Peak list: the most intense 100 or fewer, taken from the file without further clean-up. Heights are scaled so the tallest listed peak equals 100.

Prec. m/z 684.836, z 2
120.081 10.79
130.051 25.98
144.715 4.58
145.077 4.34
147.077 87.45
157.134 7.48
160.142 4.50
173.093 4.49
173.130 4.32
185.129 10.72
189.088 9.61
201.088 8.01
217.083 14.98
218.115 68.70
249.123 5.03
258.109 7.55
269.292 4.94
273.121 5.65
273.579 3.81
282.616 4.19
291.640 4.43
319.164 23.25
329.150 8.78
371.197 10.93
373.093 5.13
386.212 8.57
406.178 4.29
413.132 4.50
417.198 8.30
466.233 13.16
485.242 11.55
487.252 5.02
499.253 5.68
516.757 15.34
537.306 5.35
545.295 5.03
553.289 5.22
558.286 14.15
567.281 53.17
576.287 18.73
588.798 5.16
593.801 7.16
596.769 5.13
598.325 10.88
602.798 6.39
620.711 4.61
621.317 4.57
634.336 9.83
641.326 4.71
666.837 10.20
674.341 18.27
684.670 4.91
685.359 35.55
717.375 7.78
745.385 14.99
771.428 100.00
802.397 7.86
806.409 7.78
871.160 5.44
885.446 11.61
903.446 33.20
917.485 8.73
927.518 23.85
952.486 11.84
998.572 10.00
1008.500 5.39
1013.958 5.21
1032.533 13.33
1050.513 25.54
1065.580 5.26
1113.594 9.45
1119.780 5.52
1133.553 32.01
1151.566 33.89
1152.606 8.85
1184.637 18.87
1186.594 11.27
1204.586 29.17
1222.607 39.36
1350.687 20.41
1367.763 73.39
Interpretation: DTSLKEAGTFTAQ
Estimated confidence: 99%
Mods: none
Source protein: Elongation factor 1 alpha-like protein (C1K9U9)
Protein positions: 341-353
Peptide ends: one end was not made by the enzyme
Order not shown by the fragments: D1-T2
Interpreted peaks: y1 147.077 | y2 218.115 | y5 567.281 | b12 1222.607 | b11 1151.566 | b9 903.446 | b11-H2O 1133.553 | b12-H2O 1204.586 | y1-NH3 130.051 | b10 1050.513 | y3 319.164 | b11++ 576.287 | b6 674.341 | b10-H2O++ 516.757 | b7 745.385 | b2 217.083 | y4 466.233 | y9 952.486 | b9-H2O 885.446 | F immonium 120.081 | a2 189.088 | y11 1152.606 | b4 417.198 | y2-NH3 201.088 | b8 802.397 | internal EAG 258.109 | b12-H2O++ 602.798 | y10 1065.580 | internal TF 249.123 | b5 545.295 | internal TA 173.093

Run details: The sample analysed here came from Diplonema papillatum. The proteins were cleaved with trypsin. MS/MS acquired on LTQ Orbitrap Elite. Note that fragments of known charge are reported as if singly charged.